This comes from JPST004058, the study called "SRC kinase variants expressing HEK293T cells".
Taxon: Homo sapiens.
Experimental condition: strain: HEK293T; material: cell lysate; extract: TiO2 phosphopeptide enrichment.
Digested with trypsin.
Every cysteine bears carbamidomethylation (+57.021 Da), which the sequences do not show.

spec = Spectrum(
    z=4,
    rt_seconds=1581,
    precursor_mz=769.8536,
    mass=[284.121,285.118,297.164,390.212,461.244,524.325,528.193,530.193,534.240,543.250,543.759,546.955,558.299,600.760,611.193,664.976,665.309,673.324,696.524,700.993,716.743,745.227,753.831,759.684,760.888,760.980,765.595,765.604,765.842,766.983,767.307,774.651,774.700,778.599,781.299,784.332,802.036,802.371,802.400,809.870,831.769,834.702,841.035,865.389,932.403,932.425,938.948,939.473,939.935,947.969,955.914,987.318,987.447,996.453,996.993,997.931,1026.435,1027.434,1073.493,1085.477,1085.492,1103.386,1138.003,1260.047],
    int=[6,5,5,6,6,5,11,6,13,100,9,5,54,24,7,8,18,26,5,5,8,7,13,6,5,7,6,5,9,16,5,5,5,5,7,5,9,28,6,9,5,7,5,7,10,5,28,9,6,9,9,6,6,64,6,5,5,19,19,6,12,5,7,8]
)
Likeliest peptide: VLVHRPHGPELDADPY(+79.97)DPGEEDPAQSR
Posterior probability: 90%
Chemical formula: C129H195N38O48P; Calculated monoisotopic mass: 3075.3724 Da; Cleavages seen: 8 of 26; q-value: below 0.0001; Protein: Nucleolar complex protein 4 homolog (NOC4L, Q9BVI4); Location: 403-429; Protein's organism: Homo sapiens; Measured neutral mass: 3075.385 Da
Ions assigned: y3 390.212, y4 461.244, int(PGEED) 528.193, y10-18^2+ 534.240, y10^2+ 543.250, y5 558.299, y11^2+ 600.760, y6 673.324, p-17^4+ 765.595, p-17^4+ iso1 765.842, b21^3+ 802.036, y7 802.371, b16^2+ 938.948, b17-18^2+ 987.447, b17^2+ 996.453, b19^2+ 1073.493, y10 1085.492, b20^2+ 1138.003, b22^2+ 1260.047